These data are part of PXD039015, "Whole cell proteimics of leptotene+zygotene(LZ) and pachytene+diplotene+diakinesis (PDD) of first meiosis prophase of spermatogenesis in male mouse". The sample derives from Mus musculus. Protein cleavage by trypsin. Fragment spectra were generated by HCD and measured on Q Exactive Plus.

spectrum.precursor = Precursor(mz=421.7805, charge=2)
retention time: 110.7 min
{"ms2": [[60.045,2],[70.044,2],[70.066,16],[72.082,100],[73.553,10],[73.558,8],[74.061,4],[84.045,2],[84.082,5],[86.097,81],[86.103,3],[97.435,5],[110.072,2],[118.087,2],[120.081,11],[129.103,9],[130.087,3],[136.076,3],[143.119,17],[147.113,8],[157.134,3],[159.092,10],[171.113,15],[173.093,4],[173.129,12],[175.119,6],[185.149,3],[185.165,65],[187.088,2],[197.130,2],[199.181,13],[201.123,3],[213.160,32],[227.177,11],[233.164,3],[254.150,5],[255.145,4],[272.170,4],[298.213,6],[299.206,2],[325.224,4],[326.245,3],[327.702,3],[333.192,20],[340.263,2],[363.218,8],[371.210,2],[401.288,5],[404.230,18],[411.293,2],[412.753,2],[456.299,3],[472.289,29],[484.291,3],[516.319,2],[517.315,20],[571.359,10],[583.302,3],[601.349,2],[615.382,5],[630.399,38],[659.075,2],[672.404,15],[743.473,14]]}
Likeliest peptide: VLLLAWK
Est. probability: 0.90
Could also be: VLIIAWK - 0.10
Formula: C43H71N9O8 | Intensity explained: 63% | Bonds covered: 5 of 6 | Measured neutral mass: 841.546 Da | Order taken from the database: V1-L2
Explained peaks under the best match:
imm. V 72.082
imm. K-17 84.082
imm. L/I 86.097
y1-18 129.103
y1-17 130.087
y1 147.113
imm. W 159.092
a2 185.165
internal LL-28 199.181
b2 213.160
internal LL 227.177
internal LLA 298.213
b3 326.245
y2 333.192
internal LLL 340.263
internal LAW 371.210
y3 404.230
internal LLAW 484.291
y4 517.315
y5 630.399